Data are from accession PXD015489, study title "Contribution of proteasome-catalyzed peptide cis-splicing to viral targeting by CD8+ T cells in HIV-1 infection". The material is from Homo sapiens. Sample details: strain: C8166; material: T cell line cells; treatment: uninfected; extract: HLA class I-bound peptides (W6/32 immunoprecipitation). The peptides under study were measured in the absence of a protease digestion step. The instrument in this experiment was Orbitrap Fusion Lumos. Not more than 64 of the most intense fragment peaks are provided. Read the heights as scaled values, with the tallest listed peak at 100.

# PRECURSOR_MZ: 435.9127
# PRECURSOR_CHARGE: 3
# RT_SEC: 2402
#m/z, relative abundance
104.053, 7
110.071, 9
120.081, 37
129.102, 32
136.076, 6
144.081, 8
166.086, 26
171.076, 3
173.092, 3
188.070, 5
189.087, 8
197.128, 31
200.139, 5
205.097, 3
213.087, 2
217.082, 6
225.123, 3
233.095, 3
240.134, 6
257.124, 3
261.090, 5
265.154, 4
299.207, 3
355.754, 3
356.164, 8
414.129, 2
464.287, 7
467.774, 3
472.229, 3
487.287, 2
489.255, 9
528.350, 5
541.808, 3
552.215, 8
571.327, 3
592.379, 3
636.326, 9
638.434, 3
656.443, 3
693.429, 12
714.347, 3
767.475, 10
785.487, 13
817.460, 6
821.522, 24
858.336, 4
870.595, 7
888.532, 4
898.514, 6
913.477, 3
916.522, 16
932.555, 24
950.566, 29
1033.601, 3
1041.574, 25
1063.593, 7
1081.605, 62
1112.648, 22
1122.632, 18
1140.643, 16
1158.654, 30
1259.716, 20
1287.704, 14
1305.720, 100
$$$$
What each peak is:
ion	m/z
parent	1305.720
y9	1081.605
imm. F	120.081
y3 2+	197.128
y8	950.566
y1	166.086
b9	1041.574
y8-H2O	932.555
y7	821.522
a10	1112.648
b10-H2O	1122.632
b10	1140.643
y6	693.429
b3	356.164
imm. M	104.053
y9-H2O	1063.593
y4	464.287
int(ME)	261.090
int(KA)	200.139
y2	265.154
int(ME-CO)	233.095
b8	913.477
y5	592.379
int(AKV)	299.207
b2	225.123
b6	714.347
int(EKTK)	487.287
Hits:
#1 [-17.0265]-QLMEKTKAKVF | almost certain
Precursor error: +0.0 ppm
Intensity explained: 63%
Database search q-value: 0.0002
Measured neutral mass: 1304.716 Da
Order not fixed by the main ion series: Q1-L2